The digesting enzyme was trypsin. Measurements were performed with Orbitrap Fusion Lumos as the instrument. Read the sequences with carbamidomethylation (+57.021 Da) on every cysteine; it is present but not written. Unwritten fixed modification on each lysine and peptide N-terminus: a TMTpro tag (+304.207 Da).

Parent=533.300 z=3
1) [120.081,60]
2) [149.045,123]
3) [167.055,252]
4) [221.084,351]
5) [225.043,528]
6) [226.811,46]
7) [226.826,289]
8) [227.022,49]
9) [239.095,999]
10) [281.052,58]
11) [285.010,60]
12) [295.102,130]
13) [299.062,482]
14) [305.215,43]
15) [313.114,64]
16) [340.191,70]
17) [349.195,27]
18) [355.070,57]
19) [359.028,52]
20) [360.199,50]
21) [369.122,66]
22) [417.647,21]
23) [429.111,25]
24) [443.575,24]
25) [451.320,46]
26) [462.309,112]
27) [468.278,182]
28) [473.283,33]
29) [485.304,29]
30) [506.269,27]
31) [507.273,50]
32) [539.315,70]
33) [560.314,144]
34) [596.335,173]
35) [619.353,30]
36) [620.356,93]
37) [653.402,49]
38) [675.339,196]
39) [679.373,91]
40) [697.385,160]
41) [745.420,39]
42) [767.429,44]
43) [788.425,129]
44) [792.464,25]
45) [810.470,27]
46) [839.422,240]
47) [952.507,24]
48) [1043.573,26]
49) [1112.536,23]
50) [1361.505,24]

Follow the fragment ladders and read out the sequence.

Precursor m/z 533.300 at 3+ works out to 1596.878 Da neutral mass.

Take water plus a proton (19.018) as the start and read the y series from the C-terminus:
y? 360.199: +341.181 = a stretch of undetermined residues
y? 473.283: +113.084 = L/I
y? 560.314: +87.031 = S
y? 675.339: +115.025 = D
y? 788.425: +113.086 = L/I
Gap between the last y ion and the whole peptide (MH+): 809.46 = a stretch of undetermined residues

b ladder from the N-terminus, baseline proton = 1.007:
b1 468.278: +467.271 = Y with the terminal +304.21
b2 596.335: +128.057 = Q
b3 697.385: +101.050 = T
b4 810.470: +113.085 = L/I

From these steps alone: YQTLLDSL[341.181 Da]. L stands for leucine or isoleucine, which have the same mass.

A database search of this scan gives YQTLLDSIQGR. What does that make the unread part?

341.181: QGR, 341.181 by calculation
Calculated mass 1596.880 Da; observed 1596.878 Da.

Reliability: very high, 99%
What each peak is:
- y6, 675.339
- b1, 468.278
- b2, 596.335
- b3, 697.385
- y5, 560.314
- y7, 788.425
- b3-H2O, 679.373
- y3, 360.199
- whole tag, 305.215
- y4, 473.283
- b4, 810.470
- b4-H2O, 792.464